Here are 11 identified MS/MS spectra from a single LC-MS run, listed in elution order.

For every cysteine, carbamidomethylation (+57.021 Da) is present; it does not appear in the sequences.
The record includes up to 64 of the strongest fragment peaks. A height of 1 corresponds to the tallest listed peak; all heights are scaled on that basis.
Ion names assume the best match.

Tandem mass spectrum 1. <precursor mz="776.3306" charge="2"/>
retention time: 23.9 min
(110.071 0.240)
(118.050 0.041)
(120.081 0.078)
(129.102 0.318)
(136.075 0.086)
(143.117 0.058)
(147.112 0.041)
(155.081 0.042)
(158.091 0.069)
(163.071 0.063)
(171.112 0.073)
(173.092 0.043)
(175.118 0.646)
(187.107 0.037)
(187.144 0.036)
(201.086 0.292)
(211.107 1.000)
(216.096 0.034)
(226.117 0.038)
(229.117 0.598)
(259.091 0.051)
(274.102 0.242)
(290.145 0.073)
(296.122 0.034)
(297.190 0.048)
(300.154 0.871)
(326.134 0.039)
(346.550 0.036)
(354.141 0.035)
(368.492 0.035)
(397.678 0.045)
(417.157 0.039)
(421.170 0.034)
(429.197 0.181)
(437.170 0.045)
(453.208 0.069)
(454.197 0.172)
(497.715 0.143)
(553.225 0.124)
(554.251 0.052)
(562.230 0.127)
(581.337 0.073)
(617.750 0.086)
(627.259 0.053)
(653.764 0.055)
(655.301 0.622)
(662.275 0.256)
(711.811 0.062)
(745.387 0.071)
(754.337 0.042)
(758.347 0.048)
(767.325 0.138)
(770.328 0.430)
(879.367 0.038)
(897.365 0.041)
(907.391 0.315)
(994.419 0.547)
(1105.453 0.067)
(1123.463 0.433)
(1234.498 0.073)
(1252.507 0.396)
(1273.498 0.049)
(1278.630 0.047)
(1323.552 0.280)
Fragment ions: 175.118 y1 | 290.145 y2 | 453.208 y3 | 554.251 y4 | 655.301 y5 | 770.328 y6 | 907.391 y7 | 454.197 y7²⁺ | 994.419 y8 | 497.715 y8²⁺ | 1123.463 y9 | 562.230 y9²⁺ | 1252.507 y10 | 1323.552 y11 | 662.275 y11²⁺ | 711.811 y12²⁺ | 229.117 b2 | 300.154 b3 | 429.197 b4 | 897.365 b8 | 158.091 y1-NH3 | 1105.453 y9-H2O | 553.225 y9-H2O²⁺ | 1234.498 y10-H2O | 617.750 y10-H2O²⁺ | 653.764 y11-NH3²⁺ | 211.107 b2-H2O | 627.259 b6-H2O | 767.325 prec-H2O²⁺ | 143.117 internal VA-CO | 171.112 internal VA | 173.092 internal AE-CO | 201.086 internal AE | 259.091 internal EE | 354.141 internal ESH | 110.071 immonium H | 136.075 immonium Y
Peptide call: (ac)-SVAEESHDTTYDR [almost certain]
Mods: acetylation on the N-terminus
Error: -1.2 ppm
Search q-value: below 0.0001

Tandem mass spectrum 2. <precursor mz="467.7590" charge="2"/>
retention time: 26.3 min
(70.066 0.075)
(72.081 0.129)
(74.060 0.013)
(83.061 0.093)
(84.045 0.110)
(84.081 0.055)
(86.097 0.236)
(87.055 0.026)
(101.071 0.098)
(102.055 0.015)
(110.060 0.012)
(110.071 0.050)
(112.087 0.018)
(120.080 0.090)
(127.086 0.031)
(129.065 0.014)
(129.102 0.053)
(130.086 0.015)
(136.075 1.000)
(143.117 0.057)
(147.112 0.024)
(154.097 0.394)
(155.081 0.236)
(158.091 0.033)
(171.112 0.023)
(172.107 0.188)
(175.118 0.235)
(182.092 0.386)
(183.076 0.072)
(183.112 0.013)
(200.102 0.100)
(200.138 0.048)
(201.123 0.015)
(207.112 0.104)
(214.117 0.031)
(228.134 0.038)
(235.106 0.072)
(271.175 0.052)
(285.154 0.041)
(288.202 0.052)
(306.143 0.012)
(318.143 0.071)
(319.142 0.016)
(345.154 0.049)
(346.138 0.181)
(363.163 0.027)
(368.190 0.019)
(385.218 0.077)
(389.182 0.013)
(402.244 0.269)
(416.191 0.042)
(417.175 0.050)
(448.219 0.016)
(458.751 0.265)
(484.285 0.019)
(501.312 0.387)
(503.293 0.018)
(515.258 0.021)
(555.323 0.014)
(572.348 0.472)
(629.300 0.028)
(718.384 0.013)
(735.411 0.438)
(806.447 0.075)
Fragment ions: 175.118 y1 | 288.202 y2 | 402.244 y3 | 501.312 y4 | 572.348 y5 | 735.411 y6 | 806.447 y7 | 200.102 b2 | 363.163 b3 | 158.091 y1-NH3 | 271.175 y2-NH3 | 385.218 y3-NH3 | 484.285 y4-NH3 | 555.323 y5-NH3 | 718.384 y6-NH3 | 182.092 b2-H2O | 183.076 b2-NH3 | 345.154 b3-H2O | 346.138 b3-NH3 | 416.191 b4-H2O | 417.175 b4-NH3 | 515.258 b5-H2O | 629.300 b6-H2O | 101.071 a1 | 172.107 a2 | 458.751 prec-H2O²⁺ | 143.117 internal AV-CO | 171.112 internal AV | 200.138 internal NI-CO | 207.112 internal AY-CO | 214.117 internal VN | 228.134 internal NI | 235.106 internal AY | 285.154 internal AVN | 306.143 internal AYA | 448.219 internal YAVN | 72.081 immonium V | 84.045 immonium Q-NH3 | 86.097 immonium L/I | 87.055 immonium N | 112.087 immonium R-NH3 | 136.075 immonium Y
Peptide call: QAYAVNIR [almost certain]
Mods: none
Error: +0.2 ppm
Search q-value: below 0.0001

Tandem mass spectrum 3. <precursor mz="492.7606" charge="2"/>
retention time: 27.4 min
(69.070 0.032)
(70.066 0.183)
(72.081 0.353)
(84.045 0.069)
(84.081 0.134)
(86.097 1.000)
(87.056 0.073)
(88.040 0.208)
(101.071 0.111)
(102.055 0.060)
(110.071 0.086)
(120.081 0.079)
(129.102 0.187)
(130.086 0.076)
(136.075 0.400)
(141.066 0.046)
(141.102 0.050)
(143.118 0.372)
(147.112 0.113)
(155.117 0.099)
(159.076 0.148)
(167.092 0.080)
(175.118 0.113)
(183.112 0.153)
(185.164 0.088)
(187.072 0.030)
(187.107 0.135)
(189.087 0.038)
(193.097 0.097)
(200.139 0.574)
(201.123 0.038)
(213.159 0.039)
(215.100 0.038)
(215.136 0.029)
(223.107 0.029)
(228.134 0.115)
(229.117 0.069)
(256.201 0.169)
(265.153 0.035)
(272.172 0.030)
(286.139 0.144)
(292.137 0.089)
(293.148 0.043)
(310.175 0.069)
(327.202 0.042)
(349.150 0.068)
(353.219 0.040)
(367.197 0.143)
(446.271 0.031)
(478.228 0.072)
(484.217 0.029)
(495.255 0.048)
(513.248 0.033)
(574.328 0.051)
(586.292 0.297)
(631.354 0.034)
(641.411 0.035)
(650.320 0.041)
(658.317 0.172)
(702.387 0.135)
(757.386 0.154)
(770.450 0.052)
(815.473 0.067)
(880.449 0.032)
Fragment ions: 147.112 y1 | 310.175 y2 | 367.197 y3 | 495.255 y4 | 658.317 y5 | 757.386 y6 | 228.134 b2 | 327.202 b3 | 129.102 y1-H2O | 130.086 y1-NH3 | 293.148 y2-NH3 | 478.228 y4-NH3 | 87.056 a1 | 200.139 a2 | 185.164 internal LV-CO | 213.159 internal LV | 349.150 internal YQG | 72.081 immonium V | 84.045 immonium Q-NH3 | 84.081 immonium K-NH3 | 86.097 immonium L/I | 101.071 immonium Q | 136.075 immonium Y
Peptide call: NLVYQGYK [almost certain]
Mods: none
Error: -1.0 ppm
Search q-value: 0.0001

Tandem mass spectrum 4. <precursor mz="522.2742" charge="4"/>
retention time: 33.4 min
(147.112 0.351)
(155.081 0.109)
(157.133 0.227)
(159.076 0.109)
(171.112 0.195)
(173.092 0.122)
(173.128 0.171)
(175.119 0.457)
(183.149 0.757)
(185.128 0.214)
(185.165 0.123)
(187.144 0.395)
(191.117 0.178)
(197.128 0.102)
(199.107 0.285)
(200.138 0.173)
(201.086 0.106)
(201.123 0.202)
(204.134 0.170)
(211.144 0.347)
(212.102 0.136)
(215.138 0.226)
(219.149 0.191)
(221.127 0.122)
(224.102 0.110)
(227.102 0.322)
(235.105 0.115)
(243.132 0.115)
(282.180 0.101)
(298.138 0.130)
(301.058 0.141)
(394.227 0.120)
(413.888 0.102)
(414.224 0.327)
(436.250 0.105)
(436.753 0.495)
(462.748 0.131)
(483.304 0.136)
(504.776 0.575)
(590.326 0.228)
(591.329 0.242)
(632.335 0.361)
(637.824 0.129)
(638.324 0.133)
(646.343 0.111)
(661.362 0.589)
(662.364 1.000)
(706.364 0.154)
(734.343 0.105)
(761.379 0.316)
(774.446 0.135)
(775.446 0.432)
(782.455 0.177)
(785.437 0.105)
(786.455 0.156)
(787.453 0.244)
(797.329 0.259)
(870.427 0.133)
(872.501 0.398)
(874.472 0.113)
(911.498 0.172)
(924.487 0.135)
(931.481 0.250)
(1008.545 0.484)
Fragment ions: 147.112 y1 | 483.304 y4 | 782.455 y7 | 911.498 y8 | 1008.545 y9 | 504.776 y9²⁺ | 185.128 b2 | 157.133 a2
Peptide call: IAESYTAQTIPEAVEHAKK [highly likely]
Mods: none
Error: -3.1 ppm
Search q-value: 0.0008

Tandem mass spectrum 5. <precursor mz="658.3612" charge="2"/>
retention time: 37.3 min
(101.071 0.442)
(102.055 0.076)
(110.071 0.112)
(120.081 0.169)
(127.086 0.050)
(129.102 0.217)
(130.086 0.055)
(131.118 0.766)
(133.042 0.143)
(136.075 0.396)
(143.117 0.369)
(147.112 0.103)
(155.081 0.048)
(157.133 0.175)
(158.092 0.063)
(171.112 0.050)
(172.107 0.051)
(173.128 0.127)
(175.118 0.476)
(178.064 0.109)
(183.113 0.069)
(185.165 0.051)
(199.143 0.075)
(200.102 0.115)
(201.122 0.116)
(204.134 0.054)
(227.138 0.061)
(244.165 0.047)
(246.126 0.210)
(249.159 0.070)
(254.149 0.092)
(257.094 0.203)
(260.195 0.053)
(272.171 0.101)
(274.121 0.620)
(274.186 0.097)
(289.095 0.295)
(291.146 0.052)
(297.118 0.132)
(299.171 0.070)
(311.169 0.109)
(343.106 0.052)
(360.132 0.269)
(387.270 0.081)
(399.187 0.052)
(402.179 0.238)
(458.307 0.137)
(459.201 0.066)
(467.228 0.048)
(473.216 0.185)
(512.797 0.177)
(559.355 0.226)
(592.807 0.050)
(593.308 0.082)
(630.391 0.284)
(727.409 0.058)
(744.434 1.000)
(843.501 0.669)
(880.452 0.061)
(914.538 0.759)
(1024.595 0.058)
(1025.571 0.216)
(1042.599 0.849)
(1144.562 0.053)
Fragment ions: 175.118 y1 | 274.186 y2 | 387.270 y3 | 458.307 y4 | 559.355 y5 | 630.391 y6 | 744.434 y7 | 843.501 y8 | 914.538 y9 | 1042.599 y10 | 274.121 b2 | 402.179 b3 | 473.216 b4 | 158.092 y1-NH3 | 727.409 y7-NH3 | 1024.595 y10-H2O | 1025.571 y10-NH3 | 512.797 y10-H2O²⁺ | 592.807 y11-H2O²⁺ | 593.308 y11-NH3²⁺ | 246.126 a2 | 143.117 internal AV-CO | 171.112 internal AV | 172.107 internal QA-CO | 200.102 internal QA | 289.095 internal CQ | 299.171 internal QAV | 360.132 internal CQA | 459.201 internal CQAV | 101.071 immonium Q | 133.042 immonium C(cam)
Peptide call: LCQAVNATALVR [almost certain]
Mods: only the fixed ones
Error: +0.0 ppm
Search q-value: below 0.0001

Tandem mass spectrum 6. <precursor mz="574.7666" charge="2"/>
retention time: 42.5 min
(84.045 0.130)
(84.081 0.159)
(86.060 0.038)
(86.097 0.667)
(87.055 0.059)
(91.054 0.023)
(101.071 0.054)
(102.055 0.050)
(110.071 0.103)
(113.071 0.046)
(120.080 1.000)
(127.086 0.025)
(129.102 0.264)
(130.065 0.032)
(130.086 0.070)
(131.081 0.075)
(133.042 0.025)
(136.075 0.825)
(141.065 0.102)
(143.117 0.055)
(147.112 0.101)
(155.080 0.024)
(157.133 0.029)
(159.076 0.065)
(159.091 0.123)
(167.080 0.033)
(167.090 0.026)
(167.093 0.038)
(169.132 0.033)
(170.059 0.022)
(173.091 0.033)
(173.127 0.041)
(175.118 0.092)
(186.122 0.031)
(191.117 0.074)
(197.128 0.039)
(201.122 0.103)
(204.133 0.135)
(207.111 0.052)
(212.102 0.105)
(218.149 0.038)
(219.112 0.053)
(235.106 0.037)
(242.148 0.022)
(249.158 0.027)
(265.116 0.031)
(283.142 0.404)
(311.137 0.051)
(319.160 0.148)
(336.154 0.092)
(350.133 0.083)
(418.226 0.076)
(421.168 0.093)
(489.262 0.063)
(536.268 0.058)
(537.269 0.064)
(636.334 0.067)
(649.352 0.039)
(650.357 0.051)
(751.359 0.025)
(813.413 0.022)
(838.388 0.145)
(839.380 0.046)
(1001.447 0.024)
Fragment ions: 147.112 y1 | 204.133 y2 | 319.160 y3 | 418.226 y4 | 489.262 y5 | 636.334 y6 | 751.359 y7 | 838.388 y8 | 1001.447 y9 | 311.137 b2 | 129.102 y1-H2O | 130.086 y1-NH3 | 186.122 y2-H2O | 283.142 a2 | 191.117 internal FA-CO | 219.112 internal FA | 350.133 internal SDF | 421.168 internal SDFA | 84.081 immonium K-NH3 | 120.080 immonium F | 136.075 immonium Y
Peptide call: FYSDFAVDGK [almost certain]
Mods: none
Error: +0.0 ppm
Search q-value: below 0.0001

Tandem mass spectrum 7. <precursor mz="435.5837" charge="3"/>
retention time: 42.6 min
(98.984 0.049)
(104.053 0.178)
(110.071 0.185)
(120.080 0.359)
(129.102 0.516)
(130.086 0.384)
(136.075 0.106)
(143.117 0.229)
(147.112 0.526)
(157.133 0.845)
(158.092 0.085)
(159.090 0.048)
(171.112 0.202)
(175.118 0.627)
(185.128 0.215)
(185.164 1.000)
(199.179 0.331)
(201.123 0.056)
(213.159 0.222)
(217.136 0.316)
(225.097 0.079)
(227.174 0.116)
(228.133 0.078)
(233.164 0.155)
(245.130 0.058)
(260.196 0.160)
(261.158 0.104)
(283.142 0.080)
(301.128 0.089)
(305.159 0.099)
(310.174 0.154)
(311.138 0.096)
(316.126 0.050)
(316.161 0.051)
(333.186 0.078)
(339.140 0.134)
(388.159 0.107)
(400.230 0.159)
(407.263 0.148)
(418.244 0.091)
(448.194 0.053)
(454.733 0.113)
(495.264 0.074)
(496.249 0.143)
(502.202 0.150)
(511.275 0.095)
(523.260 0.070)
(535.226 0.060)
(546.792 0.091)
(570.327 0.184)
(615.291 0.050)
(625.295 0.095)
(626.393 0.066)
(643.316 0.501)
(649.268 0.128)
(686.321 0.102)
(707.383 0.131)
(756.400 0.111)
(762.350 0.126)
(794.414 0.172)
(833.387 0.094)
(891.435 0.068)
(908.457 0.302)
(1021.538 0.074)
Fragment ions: 147.112 y1 | 260.196 y2 | 407.263 y3 | 570.327 y4 | 707.383 y5 | 794.414 y6 | 908.457 y7 | 454.733 y7²⁺ | 1021.538 y8 | 511.275 y8²⁺ | 546.792 y9²⁺ | 213.159 b2 | 129.102 y1-H2O | 130.086 y1-NH3 | 891.435 y7-NH3 | 185.164 a2 | 339.140 internal NSH | 388.159 internal SHY | 448.194 internal HYF | 502.202 internal NSHY | 535.226 internal SHYF | 110.071 immonium H | 120.080 immonium F | 136.075 immonium Y
Peptide call: IVALNSHYFLK [almost certain]
Mods: none
Error: +0.3 ppm
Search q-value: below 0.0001
Probably mixed in: ILFYTGR [z=2] - 175.118 y1 | 227.174 b2 | 333.186 y3 | 496.249 y4 | 643.316 y5 | 756.400 y6

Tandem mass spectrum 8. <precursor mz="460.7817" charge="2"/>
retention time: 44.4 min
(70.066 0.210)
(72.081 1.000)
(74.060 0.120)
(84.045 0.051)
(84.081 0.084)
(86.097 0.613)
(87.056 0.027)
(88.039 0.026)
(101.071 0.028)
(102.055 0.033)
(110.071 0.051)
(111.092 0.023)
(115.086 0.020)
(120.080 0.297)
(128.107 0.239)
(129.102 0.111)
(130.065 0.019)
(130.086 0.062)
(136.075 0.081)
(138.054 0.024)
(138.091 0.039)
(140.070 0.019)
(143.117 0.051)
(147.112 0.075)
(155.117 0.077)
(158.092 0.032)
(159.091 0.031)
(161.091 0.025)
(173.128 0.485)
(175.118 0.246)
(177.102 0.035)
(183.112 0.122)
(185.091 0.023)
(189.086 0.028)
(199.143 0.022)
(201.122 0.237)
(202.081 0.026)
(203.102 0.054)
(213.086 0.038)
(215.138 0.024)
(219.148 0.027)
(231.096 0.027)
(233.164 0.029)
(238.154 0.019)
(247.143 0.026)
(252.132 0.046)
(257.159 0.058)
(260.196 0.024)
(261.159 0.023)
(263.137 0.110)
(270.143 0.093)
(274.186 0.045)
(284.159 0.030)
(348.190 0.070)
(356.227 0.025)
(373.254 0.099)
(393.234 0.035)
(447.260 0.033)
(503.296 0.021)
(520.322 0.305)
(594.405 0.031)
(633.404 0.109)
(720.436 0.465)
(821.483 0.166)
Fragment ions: 175.118 y1 | 274.186 y2 | 373.254 y3 | 520.322 y4 | 633.404 y5 | 720.436 y6 | 821.483 y7 | 201.122 b2 | 158.092 y1-NH3 | 257.159 y2-NH3 | 356.227 y3-NH3 | 503.296 y4-NH3 | 183.112 b2-H2O | 270.143 b3-H2O | 173.128 a2 | 161.091 internal TS-CO | 189.086 internal TS | 199.143 internal VV | 219.148 internal FV-CO | 233.164 internal LF-CO | 247.143 internal FV | 261.159 internal LF | 348.190 internal SLF | 447.260 internal SLFV | 72.081 immonium V | 74.060 immonium T | 86.097 immonium L/I | 120.080 immonium F
Peptide call: VTSLFVVR [almost certain]
Mods: none
Error: -0.3 ppm
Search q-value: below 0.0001

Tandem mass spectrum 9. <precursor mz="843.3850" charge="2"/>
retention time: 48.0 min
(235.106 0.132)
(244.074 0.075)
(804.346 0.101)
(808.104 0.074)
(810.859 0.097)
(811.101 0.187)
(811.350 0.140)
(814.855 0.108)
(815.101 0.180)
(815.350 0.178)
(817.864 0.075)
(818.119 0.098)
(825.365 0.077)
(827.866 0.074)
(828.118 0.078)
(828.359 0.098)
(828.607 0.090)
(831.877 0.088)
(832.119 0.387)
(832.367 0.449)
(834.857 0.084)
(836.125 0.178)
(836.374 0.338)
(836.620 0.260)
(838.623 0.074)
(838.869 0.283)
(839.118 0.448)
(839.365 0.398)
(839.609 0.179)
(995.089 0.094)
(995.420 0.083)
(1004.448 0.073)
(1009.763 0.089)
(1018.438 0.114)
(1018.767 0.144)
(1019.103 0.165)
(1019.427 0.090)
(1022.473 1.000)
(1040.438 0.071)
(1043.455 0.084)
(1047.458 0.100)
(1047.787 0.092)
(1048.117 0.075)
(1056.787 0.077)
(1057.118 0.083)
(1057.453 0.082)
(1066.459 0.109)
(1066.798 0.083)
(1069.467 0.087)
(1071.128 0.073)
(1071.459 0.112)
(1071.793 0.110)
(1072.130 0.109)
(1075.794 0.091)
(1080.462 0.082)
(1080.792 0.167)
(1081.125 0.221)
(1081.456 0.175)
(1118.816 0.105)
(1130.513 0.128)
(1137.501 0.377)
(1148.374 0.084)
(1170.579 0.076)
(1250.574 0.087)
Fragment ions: 1022.473 y8 | 1137.501 y9 | 1250.574 y10 | 235.106 b2 | 1019.427 b9
Peptide call: SFSNLDPEEEVTYR [highly likely]
Mods: none
Error: -1.5 ppm
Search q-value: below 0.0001

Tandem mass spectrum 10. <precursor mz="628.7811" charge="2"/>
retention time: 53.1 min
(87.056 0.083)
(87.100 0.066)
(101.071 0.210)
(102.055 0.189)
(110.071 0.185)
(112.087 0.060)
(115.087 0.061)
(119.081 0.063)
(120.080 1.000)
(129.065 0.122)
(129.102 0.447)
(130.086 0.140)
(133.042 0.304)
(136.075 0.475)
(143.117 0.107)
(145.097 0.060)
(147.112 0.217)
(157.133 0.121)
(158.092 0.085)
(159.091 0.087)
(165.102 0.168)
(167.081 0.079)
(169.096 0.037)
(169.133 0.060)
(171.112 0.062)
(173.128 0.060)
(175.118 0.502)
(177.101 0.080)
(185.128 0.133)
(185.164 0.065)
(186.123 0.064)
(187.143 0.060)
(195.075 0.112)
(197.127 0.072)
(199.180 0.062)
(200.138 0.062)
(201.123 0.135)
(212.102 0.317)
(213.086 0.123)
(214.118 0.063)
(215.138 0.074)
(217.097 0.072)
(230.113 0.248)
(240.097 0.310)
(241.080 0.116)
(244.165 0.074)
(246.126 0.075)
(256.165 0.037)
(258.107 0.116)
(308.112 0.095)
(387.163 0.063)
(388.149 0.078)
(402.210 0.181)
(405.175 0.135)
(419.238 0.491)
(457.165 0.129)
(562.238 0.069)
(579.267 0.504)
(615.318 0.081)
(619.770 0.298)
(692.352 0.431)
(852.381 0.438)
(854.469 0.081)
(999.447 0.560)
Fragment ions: 175.118 y1 | 419.238 y3 | 579.267 y4 | 692.352 y5 | 852.381 y6 | 999.447 y7 | 258.107 b2 | 405.175 b3 | 158.092 y1-NH3 | 402.210 y3-NH3 | 562.238 y4-NH3 | 240.097 b2-H2O | 241.080 b2-NH3 | 387.163 b3-H2O | 388.149 b3-NH3 | 101.071 a1 | 230.113 a2 | 619.770 prec-H2O²⁺ | 102.055 immonium E | 112.087 immonium R-NH3 | 120.080 immonium F | 133.042 immonium C(cam)
Peptide call: QEFCLCPFR [almost certain]
Mods: only the fixed ones
Error: -0.1 ppm
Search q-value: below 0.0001

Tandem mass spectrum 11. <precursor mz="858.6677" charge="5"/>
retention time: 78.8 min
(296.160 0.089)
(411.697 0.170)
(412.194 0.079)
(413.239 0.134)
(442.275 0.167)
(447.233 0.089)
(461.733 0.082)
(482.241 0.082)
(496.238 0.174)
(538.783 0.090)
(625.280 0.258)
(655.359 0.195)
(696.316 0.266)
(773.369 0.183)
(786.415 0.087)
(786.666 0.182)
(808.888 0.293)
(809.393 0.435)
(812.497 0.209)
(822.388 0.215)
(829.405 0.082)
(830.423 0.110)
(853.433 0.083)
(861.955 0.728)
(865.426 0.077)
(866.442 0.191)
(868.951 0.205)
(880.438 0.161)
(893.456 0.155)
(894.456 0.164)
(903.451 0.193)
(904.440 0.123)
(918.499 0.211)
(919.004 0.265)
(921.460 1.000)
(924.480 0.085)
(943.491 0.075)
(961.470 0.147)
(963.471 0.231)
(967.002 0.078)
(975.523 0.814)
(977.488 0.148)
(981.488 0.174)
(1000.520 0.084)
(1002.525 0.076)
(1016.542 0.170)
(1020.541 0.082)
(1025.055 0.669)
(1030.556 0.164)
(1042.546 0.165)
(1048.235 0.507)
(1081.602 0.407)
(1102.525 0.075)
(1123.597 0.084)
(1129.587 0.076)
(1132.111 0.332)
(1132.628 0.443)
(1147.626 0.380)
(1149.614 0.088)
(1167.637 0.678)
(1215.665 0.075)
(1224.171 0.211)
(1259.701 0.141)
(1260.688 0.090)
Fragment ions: 442.275 y4 | 812.497 y7 | 655.359 y11²⁺ | 861.955 y15²⁺ | 918.499 y16²⁺ | 975.523 y17²⁺ | 1025.055 y18²⁺ | 1081.602 y19²⁺ | 1132.111 y20²⁺ | 1167.637 y21²⁺ | 1224.171 y22²⁺ | 1259.701 y23²⁺ | 1048.235 y29³⁺ | 1147.626 b11 | 853.433 y15-NH3²⁺ | 967.002 y17-NH3²⁺ | 1016.542 y18-NH3²⁺ | 1123.597 y20-NH3²⁺ | 1215.665 y22-NH3²⁺ | 1030.556 b10-H2O | 296.160 internal PPT | 413.239 internal IEGL | 496.238 internal PPTAE | 625.280 internal PPTAEE | 919.004 y16²⁺ M+1
Peptide call: LLPCGLHTVGVPPTAEEAIATLVNIGQLDRPEDKIEGLPR [highly likely]
Mods: only the fixed ones
Error: +3.1 ppm
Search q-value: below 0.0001

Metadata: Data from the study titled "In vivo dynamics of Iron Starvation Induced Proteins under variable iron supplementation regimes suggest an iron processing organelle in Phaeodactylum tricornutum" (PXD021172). The sample comes from Phaeodactylum tricornutum. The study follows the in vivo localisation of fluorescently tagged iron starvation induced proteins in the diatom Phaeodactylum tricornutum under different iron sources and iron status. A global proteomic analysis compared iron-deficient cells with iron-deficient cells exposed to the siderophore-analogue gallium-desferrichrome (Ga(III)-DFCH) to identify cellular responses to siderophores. Sample details: material: cells. The proteins underwent trypsin digestion. Data were collected on Q Exactive Plus.